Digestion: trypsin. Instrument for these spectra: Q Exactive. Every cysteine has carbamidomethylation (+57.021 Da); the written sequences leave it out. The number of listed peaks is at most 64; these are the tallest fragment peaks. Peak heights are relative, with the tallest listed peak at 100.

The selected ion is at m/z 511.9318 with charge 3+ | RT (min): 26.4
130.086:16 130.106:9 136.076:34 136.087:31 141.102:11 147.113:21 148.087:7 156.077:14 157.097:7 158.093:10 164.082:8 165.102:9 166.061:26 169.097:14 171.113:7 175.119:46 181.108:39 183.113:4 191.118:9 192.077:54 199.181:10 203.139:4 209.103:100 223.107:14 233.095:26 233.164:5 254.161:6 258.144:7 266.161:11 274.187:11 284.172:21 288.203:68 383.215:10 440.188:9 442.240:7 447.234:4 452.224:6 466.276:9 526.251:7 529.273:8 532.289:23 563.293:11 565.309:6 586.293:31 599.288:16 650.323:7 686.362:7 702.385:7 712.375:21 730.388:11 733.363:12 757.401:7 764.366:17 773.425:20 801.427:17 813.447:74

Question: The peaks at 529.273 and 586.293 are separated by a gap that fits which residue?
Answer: It works out to 57.020, which fits glycine (G) (residue mass 57.021).

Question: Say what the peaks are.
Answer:
y1 +K	147.11
y2 +H	284.17
y4 +GT	442.24
y5 +S	529.27
y6 +G	586.29
y7 +F	733.36
b4	532.29
b6 +PT	730.39
b7 +A	801.43
y1-NH3	130.09
y2-H2O	266.16
b6-H2O	712.38
a2	233.16

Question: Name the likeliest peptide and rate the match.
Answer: FLRDPTAFGSGTHK
Match probability: 0.99

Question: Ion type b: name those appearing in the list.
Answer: b4, b6 and b7.